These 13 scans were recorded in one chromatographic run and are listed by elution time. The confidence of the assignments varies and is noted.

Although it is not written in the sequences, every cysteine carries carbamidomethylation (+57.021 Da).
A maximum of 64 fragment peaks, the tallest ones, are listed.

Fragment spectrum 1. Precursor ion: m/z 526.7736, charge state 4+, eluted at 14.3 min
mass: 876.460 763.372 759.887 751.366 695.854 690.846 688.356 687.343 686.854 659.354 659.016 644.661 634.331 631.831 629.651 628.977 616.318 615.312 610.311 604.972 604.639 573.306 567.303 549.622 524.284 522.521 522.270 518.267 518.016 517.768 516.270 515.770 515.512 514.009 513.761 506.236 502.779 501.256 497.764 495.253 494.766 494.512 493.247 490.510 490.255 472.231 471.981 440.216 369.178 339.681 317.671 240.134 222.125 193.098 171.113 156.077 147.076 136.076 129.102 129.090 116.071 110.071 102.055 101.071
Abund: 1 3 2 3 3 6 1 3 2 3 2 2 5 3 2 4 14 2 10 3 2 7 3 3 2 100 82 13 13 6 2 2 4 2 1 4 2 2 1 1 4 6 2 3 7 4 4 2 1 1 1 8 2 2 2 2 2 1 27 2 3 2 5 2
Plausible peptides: {"EKEAKQQEEKIEKMRAE": 0.99}
Assigned peaks: y(4) 506.236; y(5) 634.331; y(5)^2+ 317.671; y(6) 763.372; y(7) 876.460; y(8)^2+ 502.779; y(9)^2+ 567.303; y(10)^2+ 631.831; y(11)^2+ 695.854; y(12)^2+ 759.887; y(13)^3+ 549.622; y(14)^3+ 573.306; y(15)^3+ 616.318; y(16)^3+ 659.016; y(16)^4+ 494.512; y(11)-H2O^2+ 686.854; y(11)-NH3^2+ 687.343; y(12)-NH3^2+ 751.366; b(2)-H2O 240.134; b(3)-H2O 369.178; b(4)-H2O 440.216; a(1) 102.055; prec-H2O^4+ 522.270; prec-NH3^4+ 522.521; immonium Q 101.071; y(16)^4+ isotope 494.766; y(16)^3+ isotope 659.354

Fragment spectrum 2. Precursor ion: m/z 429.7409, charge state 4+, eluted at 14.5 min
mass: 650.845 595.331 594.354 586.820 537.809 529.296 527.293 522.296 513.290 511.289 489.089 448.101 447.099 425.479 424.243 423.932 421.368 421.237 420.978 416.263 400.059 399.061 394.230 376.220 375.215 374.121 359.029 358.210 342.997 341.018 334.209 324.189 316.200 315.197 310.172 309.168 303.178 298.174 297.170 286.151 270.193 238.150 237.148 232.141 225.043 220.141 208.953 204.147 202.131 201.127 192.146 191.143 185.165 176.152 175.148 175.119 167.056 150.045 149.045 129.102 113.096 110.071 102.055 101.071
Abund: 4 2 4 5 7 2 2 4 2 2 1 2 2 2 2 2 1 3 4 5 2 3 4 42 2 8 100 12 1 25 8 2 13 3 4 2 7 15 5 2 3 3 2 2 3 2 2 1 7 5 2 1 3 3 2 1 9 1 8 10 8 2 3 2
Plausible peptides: {"TKKAERELSEQIQR": 0.90}
Assigned peaks: y(1) 175.119; y(2) 303.178; y(3) 416.263; b(9)^2+ 522.296; b(10)^2+ 586.820; b(11)^2+ 650.845; y(2)-NH3 286.151; y(4)-NH3 527.293; b(9)-H2O^2+ 513.290; prec-NH3^4+ 425.479; immonium Q 101.071; immonium E 102.055

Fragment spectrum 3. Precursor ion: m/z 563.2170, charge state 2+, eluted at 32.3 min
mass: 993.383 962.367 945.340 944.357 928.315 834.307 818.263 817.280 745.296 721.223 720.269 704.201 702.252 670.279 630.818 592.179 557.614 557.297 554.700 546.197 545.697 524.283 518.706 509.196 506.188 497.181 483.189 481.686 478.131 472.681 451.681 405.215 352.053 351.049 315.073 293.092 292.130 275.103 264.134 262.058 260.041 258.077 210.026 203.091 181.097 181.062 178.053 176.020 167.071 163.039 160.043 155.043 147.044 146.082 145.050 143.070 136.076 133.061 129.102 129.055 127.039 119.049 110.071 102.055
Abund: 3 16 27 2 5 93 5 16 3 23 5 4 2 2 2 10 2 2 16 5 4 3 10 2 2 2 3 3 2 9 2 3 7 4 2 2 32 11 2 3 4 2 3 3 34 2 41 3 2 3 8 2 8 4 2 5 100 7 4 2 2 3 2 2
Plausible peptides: unknown

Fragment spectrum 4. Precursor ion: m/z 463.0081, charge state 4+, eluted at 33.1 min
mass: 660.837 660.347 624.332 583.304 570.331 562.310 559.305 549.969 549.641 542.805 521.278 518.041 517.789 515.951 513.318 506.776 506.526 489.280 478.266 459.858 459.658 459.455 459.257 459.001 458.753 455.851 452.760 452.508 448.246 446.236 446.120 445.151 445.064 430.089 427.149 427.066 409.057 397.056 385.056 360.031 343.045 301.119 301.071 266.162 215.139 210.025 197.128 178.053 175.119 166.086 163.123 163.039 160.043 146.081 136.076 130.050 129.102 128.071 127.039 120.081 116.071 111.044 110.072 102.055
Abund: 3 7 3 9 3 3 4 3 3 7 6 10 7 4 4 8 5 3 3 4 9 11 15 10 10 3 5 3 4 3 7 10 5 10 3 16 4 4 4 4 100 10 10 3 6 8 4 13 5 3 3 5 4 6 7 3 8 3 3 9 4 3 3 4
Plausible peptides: {"FRARAYGFRGPGPQLR": 0.99}
Assigned peaks: y(1) 175.119; y(4) 513.318; y(5) 570.331; y(10)^2+ 542.805; y(11)^2+ 624.332; y(14)^3+ 515.951; b(4)^2+ 266.162; b(12)^3+ 446.236; b(14)^3+ 521.278; b(10)-NH3^2+ 583.304; b(12)-NH3^2+ 660.347; prec-NH3^4+ 458.753; immonium F 120.081; immonium Y 136.076; prec-NH3^4+ isotope 459.001

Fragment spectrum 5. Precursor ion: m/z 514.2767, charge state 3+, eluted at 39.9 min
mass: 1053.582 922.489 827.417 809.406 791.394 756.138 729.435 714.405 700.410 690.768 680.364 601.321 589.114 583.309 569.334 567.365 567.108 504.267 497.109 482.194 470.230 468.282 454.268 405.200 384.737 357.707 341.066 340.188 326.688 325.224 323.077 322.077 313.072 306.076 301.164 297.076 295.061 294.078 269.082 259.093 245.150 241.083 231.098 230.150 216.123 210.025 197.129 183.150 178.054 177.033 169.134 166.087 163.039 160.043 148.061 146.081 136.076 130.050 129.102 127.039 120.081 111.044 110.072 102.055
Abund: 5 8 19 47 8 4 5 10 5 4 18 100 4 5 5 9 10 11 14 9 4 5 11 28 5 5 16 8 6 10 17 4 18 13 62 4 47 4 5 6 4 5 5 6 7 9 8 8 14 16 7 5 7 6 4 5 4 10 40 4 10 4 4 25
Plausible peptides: {"EETKPIELPVKEE": 0.99}
Assigned peaks: y(1) 148.061; y(3) 405.200; y(4) 504.267; y(5) 601.321; y(5)^2+ 301.164; y(6) 714.405; y(6)^2+ 357.707; y(9) 1053.582; b(2) 259.093; b(7) 827.417; y(1)-H2O 130.050; y(5)-H2O 583.309; b(2)-H2O 241.083; b(4)-H2O 470.230; b(6)-H2O 680.364; b(7)-H2O 809.406; b(8)-H2O 922.489; a(1) 102.055; a(2) 231.098; int(PV-CO) 169.134; int(PV) 197.129; int(TK) 230.150; int(PVK) 325.224; int(PIE) 340.188; int(PVKE) 454.268; int(KPIE) 468.282

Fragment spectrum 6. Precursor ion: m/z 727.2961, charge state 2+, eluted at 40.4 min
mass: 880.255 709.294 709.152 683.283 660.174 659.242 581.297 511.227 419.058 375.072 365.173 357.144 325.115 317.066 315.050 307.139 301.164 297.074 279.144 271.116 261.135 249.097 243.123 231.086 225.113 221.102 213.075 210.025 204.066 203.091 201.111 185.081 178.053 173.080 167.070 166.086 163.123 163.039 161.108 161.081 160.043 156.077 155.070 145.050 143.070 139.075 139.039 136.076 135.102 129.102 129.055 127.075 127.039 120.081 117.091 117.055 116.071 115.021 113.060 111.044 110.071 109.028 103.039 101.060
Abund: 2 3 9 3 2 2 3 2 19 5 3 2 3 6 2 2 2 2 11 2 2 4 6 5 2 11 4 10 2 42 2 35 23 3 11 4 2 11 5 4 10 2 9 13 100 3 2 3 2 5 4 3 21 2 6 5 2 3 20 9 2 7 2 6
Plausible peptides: unknown

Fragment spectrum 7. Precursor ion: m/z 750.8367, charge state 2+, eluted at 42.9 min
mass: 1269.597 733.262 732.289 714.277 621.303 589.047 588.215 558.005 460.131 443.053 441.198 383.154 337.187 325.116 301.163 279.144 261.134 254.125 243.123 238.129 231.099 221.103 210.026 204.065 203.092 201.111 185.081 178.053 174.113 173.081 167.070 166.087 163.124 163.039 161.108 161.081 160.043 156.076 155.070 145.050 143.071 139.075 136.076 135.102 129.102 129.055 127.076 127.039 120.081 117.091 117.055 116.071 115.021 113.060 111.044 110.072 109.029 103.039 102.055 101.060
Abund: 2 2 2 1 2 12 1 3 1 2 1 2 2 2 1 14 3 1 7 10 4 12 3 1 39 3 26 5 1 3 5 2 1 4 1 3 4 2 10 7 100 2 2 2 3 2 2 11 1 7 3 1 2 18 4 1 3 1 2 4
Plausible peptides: none found

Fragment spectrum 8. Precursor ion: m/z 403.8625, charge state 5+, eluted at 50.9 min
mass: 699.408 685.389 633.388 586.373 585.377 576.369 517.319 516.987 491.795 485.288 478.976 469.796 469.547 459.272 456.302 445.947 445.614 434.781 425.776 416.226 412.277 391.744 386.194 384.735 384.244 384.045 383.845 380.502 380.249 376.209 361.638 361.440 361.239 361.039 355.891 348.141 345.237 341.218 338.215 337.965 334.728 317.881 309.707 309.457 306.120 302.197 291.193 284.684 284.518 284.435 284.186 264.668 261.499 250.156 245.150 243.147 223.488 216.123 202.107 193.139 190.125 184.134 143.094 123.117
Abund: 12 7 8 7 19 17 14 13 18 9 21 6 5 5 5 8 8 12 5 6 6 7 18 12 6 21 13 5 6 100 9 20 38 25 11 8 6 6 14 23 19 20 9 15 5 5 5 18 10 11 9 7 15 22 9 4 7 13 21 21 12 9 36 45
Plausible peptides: unknown

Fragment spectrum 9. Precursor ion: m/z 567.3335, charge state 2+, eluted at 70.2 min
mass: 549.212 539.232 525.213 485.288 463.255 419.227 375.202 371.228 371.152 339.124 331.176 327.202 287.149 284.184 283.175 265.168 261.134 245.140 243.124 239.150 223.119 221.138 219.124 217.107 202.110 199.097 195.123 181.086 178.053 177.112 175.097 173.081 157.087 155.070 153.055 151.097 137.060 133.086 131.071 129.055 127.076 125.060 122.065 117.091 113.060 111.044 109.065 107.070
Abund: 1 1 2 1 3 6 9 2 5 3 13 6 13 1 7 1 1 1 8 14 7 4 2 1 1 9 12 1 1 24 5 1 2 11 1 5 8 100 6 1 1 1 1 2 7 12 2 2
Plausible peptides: not identified

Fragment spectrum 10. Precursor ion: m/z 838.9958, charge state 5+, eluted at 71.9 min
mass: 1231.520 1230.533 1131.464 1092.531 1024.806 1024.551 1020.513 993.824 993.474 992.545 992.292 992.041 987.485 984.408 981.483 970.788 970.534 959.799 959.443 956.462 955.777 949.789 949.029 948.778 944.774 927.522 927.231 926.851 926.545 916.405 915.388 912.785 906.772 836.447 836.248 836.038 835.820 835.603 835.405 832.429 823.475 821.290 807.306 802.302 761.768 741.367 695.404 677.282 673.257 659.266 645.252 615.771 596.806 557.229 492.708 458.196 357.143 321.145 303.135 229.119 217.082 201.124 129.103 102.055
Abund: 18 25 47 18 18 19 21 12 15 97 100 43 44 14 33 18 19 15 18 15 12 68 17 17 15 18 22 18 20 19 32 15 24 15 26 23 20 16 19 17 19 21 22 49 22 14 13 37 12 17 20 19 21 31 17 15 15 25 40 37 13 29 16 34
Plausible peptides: no reliable match

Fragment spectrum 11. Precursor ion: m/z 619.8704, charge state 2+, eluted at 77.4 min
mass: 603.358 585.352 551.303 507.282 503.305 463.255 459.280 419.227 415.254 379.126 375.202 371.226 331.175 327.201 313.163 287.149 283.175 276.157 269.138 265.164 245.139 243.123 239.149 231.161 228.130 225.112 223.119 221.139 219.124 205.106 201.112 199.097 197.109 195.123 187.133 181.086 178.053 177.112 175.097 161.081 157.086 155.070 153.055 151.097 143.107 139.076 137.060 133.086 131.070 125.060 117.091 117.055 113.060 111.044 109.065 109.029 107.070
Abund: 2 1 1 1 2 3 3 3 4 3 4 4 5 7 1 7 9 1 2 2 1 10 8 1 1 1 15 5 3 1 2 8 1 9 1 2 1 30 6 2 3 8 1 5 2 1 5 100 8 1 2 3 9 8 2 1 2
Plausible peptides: unidentified

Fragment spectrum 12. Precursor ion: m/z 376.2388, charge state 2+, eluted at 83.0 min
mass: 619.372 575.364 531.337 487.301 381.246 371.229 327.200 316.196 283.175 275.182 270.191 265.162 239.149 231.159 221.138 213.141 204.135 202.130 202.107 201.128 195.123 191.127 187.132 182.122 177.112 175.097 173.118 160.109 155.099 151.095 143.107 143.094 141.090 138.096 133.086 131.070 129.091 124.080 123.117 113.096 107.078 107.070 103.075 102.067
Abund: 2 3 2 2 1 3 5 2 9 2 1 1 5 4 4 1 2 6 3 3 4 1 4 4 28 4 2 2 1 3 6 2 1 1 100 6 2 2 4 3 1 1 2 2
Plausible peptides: none found

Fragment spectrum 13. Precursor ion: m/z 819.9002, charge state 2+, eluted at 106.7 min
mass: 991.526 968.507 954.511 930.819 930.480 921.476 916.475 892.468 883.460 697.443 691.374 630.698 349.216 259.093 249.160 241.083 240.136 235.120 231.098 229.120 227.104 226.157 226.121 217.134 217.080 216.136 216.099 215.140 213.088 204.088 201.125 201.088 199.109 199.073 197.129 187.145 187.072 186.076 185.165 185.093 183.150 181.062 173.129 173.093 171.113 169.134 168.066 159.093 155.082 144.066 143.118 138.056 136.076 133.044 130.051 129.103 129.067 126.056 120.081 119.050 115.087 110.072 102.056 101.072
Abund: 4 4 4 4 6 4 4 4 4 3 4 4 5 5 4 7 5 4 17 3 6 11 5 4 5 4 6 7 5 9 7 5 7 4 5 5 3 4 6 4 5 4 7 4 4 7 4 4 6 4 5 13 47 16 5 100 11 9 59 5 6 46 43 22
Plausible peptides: unidentified

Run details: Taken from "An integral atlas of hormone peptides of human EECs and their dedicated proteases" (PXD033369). The sample analysed here came from Homo sapiens. Human ileum-derived organoids with doxycycline-inducible NEUROG3 were differentiated into enteroendocrine cells to study prohormone processing. CRISPR-Cas9 knockouts of hormone-processing proteases (PCSK1, PCSK2, PCSK1/PCSK2, CPE, CPB1 and others) were compared with parental and wild-type sibling clones by peptidomics of intracellular lysates and stimulated secretomes, in technical triplicates. Which protease was used? None; the peptides were measured undigested. The instrument used was Orbitrap Exploris 480.